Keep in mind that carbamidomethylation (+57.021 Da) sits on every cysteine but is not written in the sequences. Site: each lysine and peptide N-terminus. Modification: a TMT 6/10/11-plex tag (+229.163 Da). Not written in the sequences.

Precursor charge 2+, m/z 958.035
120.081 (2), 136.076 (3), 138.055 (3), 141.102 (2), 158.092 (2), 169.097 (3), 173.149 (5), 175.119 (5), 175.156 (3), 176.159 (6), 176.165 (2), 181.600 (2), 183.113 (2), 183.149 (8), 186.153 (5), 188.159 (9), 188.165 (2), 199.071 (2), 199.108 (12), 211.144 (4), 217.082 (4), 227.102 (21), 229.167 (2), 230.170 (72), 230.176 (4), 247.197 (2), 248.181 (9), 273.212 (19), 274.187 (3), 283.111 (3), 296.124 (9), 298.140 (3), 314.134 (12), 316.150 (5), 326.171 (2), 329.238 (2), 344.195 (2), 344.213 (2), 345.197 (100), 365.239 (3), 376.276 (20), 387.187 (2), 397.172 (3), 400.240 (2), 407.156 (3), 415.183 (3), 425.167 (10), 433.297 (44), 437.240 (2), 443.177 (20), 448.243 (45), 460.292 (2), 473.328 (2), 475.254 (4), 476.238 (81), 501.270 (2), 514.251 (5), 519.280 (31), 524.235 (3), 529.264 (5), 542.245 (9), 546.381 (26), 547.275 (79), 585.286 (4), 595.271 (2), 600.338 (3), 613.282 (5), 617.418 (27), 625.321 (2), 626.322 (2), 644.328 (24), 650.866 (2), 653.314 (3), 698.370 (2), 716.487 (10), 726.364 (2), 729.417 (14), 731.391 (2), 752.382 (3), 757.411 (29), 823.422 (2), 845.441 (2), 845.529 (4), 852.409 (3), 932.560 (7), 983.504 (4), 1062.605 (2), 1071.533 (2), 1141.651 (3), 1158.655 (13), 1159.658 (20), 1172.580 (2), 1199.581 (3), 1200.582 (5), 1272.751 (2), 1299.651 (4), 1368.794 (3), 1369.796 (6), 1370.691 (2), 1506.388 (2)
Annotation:
* 376.276 = y1+
* 433.297 = y2+
* 546.381 = y3+
* 617.418 = y4+
* 716.487 = y5+
* 845.529 = y6+
* 932.560 = y7+
* 1158.655 = y9+
* 1368.794 = y11+
* 345.197 = b1+
* 476.238 = b2+
* 547.275 = b3+
* 644.328 = b4+
* 757.411 = b5+
* 983.504 = b7+
* 1199.581 = b9+
* 529.264 = b3-H2O+
* 626.322 = b4-H2O+
* 448.243 = a2+
* 519.280 = a3+
* 729.417 = a5+
* 141.102 = internal-AP-CO
* 169.097 = internal-AP
* 183.149 = internal-PL-CO
* 199.071 = internal-ES-H2O
* 199.108 = internal-PE-CO
* 211.144 = internal-PL
* 217.082 = internal-ES
* 227.102 = internal-PE
* 296.124 = internal-PES-H2O
* 298.140 = internal-SEV-H2O
* 314.134 = internal-PES
* 316.150 = internal-SEV
* 387.187 = internal-SEVA
* 437.240 = internal-PLPE
* 443.177 = internal-PESE
* 542.245 = internal-PESEV
* 613.282 = internal-PESEVA
* 653.314 = internal-PLPESE
* 230.170 = intact tag
Peptide call: DMAPLPESEVALGK 99%
Modified residues: only the fixed ones | Chemical formula: C79[13C]8H145N17[15N]2O26S | Matched intensity: 78% | Cleavages seen: 12 of 13 | From protein: Microtubule-associated protein 4 (Map4, Q5M7W5) | Position in protein: 476-489 | Taxon: Rattus norvegicus

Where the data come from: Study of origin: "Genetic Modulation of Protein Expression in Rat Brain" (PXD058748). Organism: Rattus norvegicus. Experimental condition: material: whole brain. Digestion protease: trypsin. Instrument: Orbitrap Fusion (fragmentation by HCD).